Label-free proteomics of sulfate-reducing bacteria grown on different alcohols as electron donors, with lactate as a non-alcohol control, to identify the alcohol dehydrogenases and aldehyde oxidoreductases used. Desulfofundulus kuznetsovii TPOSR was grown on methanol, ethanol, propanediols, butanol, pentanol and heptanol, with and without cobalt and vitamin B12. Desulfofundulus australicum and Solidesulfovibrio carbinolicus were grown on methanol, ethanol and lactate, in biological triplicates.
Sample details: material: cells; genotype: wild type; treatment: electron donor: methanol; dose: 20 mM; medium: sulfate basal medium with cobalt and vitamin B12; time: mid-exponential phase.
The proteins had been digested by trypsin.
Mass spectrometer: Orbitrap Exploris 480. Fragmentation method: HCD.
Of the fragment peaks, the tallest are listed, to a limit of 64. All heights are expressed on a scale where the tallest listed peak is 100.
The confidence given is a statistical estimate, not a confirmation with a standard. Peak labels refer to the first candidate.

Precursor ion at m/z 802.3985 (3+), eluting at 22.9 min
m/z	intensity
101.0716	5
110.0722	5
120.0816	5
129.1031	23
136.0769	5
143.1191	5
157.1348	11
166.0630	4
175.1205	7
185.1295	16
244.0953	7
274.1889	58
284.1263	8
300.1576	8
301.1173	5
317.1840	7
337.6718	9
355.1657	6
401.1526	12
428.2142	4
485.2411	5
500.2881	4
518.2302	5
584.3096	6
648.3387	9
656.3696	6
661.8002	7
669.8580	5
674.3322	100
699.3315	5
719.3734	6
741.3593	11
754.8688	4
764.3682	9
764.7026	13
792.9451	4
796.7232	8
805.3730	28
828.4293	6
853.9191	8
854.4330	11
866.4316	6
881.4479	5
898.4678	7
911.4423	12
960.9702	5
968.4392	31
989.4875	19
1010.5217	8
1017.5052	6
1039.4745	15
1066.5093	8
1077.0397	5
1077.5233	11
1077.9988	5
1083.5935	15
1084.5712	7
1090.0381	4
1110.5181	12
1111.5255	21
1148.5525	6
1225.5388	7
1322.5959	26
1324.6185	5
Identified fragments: 101.07 -> imm. Q; 136.08 -> imm. Y; 157.13 -> a2; 175.12 -> y1; 185.13 -> b2; 244.10 -> internal-DQ; 274.19 -> y2; 284.13 -> internal-PDA; 300.16 -> b3; 301.12 -> internal-DQG; 337.67 -> y6²⁺; 355.17 -> internal-PDAA; 401.15 -> internal-PGMD; 428.21 -> b4; 485.24 -> b5; 518.23 -> internal-PDAAY; 584.31 -> b6; 648.34 -> b13²⁺; 661.80 -> y12²⁺; 674.33 -> y6; 699.33 -> b7; 719.37 -> b15²⁺; 764.70 -> y22³⁺; 796.72 -> parent-NH3³⁺; 805.37 -> y7; 853.92 -> y16²⁺; 866.43 -> b17²⁺; 881.45 -> b9-NH3; 898.47 -> b9; 911.44 -> y17²⁺; 960.97 -> y18²⁺; 968.44 -> y8; 989.49 -> y19²⁺; 1039.47 -> y9; 1066.51 -> b21²⁺; 1083.59 -> b11; 1110.52 -> y10; 1225.54 -> y11; 1322.60 -> y12
Assignment: LADQGVDKAGKPDAAYMPGMDVR [firm, 99%]
Modifications: none; Molecular formula: C102H165N29O34S2; Matched intensity: 74%; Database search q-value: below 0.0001; Protein match: Electron transfer flavoprotein-ubiquinone oxidoreductase (C3Y92_01770, A0A4P6HHS5); Measured neutral mass: 2404.174 Da; Stretches of unproven order: K8-A9, G10-K11, P18-D21